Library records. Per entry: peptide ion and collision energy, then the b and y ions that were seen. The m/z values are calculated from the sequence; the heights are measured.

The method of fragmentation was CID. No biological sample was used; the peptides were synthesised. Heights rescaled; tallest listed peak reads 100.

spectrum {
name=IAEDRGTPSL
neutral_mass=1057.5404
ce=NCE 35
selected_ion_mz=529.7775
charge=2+
#mass/charge,height (%),label
185.128,11,b2
219.134,3,y2
314.171,1,b3
316.187,77,y3
417.234,2,y4
420.714,5,b8(2+)
429.198,3,b4
437.717,4,y8(2+)
464.230,21,b9(2+)
473.235,4,y9(2+)
474.256,1,y5
585.299,3,b5
630.357,2,y6
642.321,2,b6
743.368,100,b7
745.384,6,y7
874.427,17,y8
927.453,4,b9
945.464,5,y9
}

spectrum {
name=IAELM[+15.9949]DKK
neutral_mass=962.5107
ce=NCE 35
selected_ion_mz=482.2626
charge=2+
#mass/charge,height (%),label
147.113,11,y1
185.128,27,b2
275.208,80,y2
314.171,11,b3
325.681,14,y5(2+)
390.235,52,y3
425.721,89,y7(2+)
427.255,9,b4
537.270,11,y4
574.291,5,b5
650.354,36,y5
689.317,100,b6
779.397,70,y6
817.412,23,b7
850.434,23,y7
}

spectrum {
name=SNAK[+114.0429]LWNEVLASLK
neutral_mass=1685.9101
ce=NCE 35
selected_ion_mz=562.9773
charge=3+
#mass/charge,height (%),label
202.082,13,b2
260.197,3,y2
266.179,2,y5(2+)
273.119,10,b3
314.674,4,b5(2+)
315.713,6,y6(2+)
347.229,13,y3
380.234,3,y7(2+)
407.714,13,b6(2+)
418.266,33,y4
437.256,19,y8(2+)
464.735,16,b7(2+)
515.257,24,b4
529.257,32,b8(2+)
530.295,44,y9(2+)
531.350,100,y5
578.791,10,b9(2+)
586.837,21,y10(2+)
628.341,26,b5
630.419,59,y6
635.333,11,b10(2+)
670.852,7,b11(2+)
707.906,58,y11(2+)
714.367,7,b12(2+)
743.425,56,y12(2+)
759.461,28,y7
770.910,4,b13(2+)
800.446,5,y13(2+)
814.421,19,b6
873.504,21,y8
928.464,3,b7
1057.506,3,b8
1059.583,2,y9
}

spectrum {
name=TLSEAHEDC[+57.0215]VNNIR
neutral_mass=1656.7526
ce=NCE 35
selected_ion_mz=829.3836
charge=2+
#mass/charge,height (%),label
288.203,7,y2
302.171,1,b3
384.680,2,b7(2+)
402.246,8,y3
431.214,2,b4
502.251,4,b5
516.289,26,y4
578.762,45,y9(2+)
614.280,31,y10(2+)
615.357,13,y5
628.764,1,b11(2+)
639.310,21,b6
678.802,8,y11(2+)
685.786,2,b12(2+)
722.318,100,y12(2+)
742.328,3,b13(2+)
768.352,31,b7
775.388,60,y6
778.860,9,y13(2+)
883.379,30,b8
890.415,73,y7
1019.457,90,y8
1043.410,9,b9
1142.478,13,b10
1156.516,81,y9
1227.553,30,y10
1256.521,7,b11
1356.596,5,y11
1370.564,6,b12
1443.628,8,y12
1483.648,14,b13
}

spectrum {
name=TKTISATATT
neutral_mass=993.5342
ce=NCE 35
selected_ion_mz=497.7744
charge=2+
#mass/charge,height (%),label
221.113,38,y2
230.150,23,b2
292.150,8,y3
331.198,15,b3
387.721,8,b8(2+)
393.198,38,y4
438.245,77,b9(2+)
444.282,85,b4
447.251,15,y9(2+)
464.235,62,y5
531.314,46,b5
551.267,69,y6
602.351,85,b6
664.351,15,y7
703.398,46,b7
765.399,38,y8
774.436,69,b8
875.483,100,b9
}

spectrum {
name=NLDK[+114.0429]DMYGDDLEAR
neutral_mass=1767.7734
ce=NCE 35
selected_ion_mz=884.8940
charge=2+
#mass/charge,height (%),label
343.161,2,b3
375.199,9,y3
469.714,1,y8(2+)
488.283,17,y4
585.299,10,b4
603.310,26,y5
700.326,13,b5
713.817,37,y11(2+)
718.337,13,y6
762.320,5,b12(2+)
771.330,55,y12(2+)
775.358,100,y7
827.872,57,y13(2+)
831.367,19,b6
938.421,70,y8
994.430,33,b7
1051.451,5,b8
1069.462,46,y9
1166.478,12,b9
1184.489,62,y10
1281.505,9,b10
1394.589,7,b11
1426.627,12,y11
1523.632,13,b12
1541.654,10,y12
1594.669,5,b13
}

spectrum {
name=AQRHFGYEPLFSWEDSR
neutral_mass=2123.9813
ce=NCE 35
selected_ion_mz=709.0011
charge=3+
#mass/charge,height (%),label
262.151,26,y2
320.669,2,b5(2+)
349.180,5,b6(2+)
356.204,3,b3
377.178,7,y3
430.712,16,b7(2+)
463.704,3,y7(2+)
493.263,10,b4
495.233,77,b8(2+)
506.221,14,y4
543.759,41,b9(2+)
568.772,57,y9(2+)
600.301,89,b10(2+)
633.293,12,y10(2+)
640.331,10,b5
673.836,92,b11(2+)
692.300,47,y5
697.353,16,b6
717.352,10,b12(2+)
779.332,66,y6
810.391,12,b13(2+)
816.870,5,y13(2+)
860.416,14,b7
874.913,19,b14(2+)
885.400,5,y14(2+)
926.400,65,y7
932.426,100,b15(2+)
963.450,6,y15(2+)
989.459,76,b8
1027.479,7,y16(2+)
1039.484,11,y8
1136.537,58,y9
1199.596,2,b10
1265.580,5,y10
1485.664,2,y12
}

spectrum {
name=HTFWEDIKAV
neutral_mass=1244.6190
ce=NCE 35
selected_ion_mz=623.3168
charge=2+
#mass/charge,height (%),label
189.123,5,y2
239.114,18,b2
317.218,14,y3
386.182,5,b3
408.669,1,b6(2+)
430.302,53,y4
465.211,3,b7(2+)
504.263,4,y8(2+)
529.259,13,b8(2+)
545.329,14,y5
564.777,100,b9(2+)
572.262,8,b4
674.372,6,y6
701.304,10,b5
816.331,80,b6
860.451,16,y7
929.415,84,b7
1007.520,39,y8
1057.510,28,b8
1108.567,15,y9
1128.547,3,b9
}

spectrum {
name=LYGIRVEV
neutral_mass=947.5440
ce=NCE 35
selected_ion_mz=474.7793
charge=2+
#mass/charge,height (%),label
277.155,29,b2
334.176,4,b3
346.197,1,y3
416.240,18,b7(2+)
418.237,4,y7(2+)
447.260,5,b4
502.298,9,y4
603.361,2,b5
615.382,3,y5
672.404,100,y6
702.430,3,b6
831.472,8,b7
835.467,6,y7
}